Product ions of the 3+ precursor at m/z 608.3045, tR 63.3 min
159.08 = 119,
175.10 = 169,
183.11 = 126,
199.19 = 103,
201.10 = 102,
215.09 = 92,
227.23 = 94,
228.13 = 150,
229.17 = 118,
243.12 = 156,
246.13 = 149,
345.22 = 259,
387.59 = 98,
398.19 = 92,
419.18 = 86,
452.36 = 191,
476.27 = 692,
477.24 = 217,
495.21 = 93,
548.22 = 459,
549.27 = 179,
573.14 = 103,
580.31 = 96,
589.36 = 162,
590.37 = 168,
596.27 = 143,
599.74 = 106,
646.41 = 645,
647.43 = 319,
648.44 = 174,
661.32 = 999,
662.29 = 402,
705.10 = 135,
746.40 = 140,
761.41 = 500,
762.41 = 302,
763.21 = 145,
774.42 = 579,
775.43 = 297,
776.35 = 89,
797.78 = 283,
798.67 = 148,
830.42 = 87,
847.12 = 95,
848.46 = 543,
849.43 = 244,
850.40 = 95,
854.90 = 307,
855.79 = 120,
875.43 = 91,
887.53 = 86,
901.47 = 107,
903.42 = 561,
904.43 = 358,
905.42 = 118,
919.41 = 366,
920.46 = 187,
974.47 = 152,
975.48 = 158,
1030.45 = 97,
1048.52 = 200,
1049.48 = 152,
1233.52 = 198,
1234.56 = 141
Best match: RFDEILEASDGIMVAR selected as M+1
Confidence: more likely than not
Observed mass: 1821.892 Da (M+1 peak)
Fragment matches:
661.32 → b(5)
476.27 → y(4)
646.41 → y(6)
774.42 → b(6)
903.42 → b(7)
848.46 → y(8)
761.41 → y(7)
548.22 → b(4)
662.29 → b(5) isotope
919.41 → y(9)
904.43 → b(7) isotope
647.43 → y(6) isotope
762.41 → y(7) isotope
775.43 → b(6) isotope
345.22 → y(3)
849.43 → y(8) isotope
477.24 → y(4) isotope
1048.52 → y(10)
1233.52 → b(11)
452.36 → b(7)²⁺
920.46 → y(9) isotope
549.27 → b(4) isotope
175.10 → y(1)
589.36 → y(5)
974.47 → b(8)
1049.48 → y(10) isotope
228.13 → y(2)-H2O
246.13 → y(2)
1234.56 → b(11) isotope
746.40 → a(6)
901.47 → y(9)-H2O
875.43 → a(7)
830.42 → y(8)-H2O
419.18 → b(3)

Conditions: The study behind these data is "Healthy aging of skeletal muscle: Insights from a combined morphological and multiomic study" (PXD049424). Biological source: Homo sapiens. The sample: material: skeletal muscle biopsy; clinical group: healthy (no neuromuscular disorder); extract: whole tissue protein lysate, tryptic digest. The proteins had been digested by trypsin. Measured on Orbitrap Fusion Lumos (HCD). MS2 resolution: low (0.5 m/z tolerance).